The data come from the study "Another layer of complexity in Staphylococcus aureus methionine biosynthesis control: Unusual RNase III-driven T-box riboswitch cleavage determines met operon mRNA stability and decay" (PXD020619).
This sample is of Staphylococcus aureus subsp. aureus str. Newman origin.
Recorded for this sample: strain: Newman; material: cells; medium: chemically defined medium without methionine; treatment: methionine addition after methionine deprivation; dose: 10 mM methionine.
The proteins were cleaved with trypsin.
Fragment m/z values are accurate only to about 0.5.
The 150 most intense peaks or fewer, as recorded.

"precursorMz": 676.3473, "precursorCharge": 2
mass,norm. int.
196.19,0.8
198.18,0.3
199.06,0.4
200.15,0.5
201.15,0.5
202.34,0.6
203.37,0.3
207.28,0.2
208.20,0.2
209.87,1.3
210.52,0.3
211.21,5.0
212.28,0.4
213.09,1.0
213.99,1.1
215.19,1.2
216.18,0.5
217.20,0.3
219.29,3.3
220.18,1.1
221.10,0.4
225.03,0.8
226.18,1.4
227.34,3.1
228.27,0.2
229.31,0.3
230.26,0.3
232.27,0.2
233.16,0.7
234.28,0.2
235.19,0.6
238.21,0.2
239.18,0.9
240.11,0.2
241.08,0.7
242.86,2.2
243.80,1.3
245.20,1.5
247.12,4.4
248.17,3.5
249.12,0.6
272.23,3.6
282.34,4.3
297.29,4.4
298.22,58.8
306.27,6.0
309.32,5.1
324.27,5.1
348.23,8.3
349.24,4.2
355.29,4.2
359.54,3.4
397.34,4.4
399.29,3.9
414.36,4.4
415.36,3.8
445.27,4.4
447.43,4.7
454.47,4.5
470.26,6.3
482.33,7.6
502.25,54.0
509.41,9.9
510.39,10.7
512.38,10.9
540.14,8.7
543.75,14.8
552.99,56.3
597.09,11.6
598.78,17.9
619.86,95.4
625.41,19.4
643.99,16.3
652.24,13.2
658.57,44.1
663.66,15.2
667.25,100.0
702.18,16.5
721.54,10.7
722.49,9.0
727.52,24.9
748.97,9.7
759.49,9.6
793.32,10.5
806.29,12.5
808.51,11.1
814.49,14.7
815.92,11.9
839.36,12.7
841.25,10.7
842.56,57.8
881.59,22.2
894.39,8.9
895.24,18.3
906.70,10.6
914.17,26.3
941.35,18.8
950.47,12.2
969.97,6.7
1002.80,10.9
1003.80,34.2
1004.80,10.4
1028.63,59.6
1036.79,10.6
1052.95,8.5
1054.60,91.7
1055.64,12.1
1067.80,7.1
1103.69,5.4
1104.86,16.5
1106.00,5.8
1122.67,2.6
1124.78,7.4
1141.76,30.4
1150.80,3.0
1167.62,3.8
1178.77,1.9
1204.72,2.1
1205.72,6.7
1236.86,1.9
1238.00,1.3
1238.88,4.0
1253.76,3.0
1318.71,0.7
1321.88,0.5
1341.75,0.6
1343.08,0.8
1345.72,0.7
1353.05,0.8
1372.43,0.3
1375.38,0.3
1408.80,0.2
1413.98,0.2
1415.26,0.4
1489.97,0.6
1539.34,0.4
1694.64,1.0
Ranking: {"LPLWDNAEDLR[Label:13C(6)15N(4)]": "confident, 99%"}
Modified residues: a heavy SILAC label on R11 | Formula: C54[13C]6H92N12[15N]4O19 | Monoisotopic mass: 1350.6807 Da | Mass error: -0.5 ppm | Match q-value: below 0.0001 | From protein: Uncharacterized protein (NWMN_1947, A0A0H3K9I5) | Protein positions: 169-179 | Protein's organism: Staphylococcus aureus | Neutral mass: 1350.680 Da
Ion assignments: y_2 (298.22), y_6 (727.52), y_7 (842.56), y_8 (1028.63), y_9 (1141.76), y_10 (1238.88), y_10²⁺ (619.86), b_2 (211.21), b_3 (324.27), b_4 (510.39), b_5 (625.41), b_9 (1054.60), b_10 (1167.62), y_6-H2O²⁺ (355.29), y_9-NH3 (1124.78), b_3-H2O (306.27), b_6-H2O (721.54), b_10-NH3 (1150.80), a_4 (482.33), precursor-H2O²⁺ (667.25), b_9 isotope (1055.64)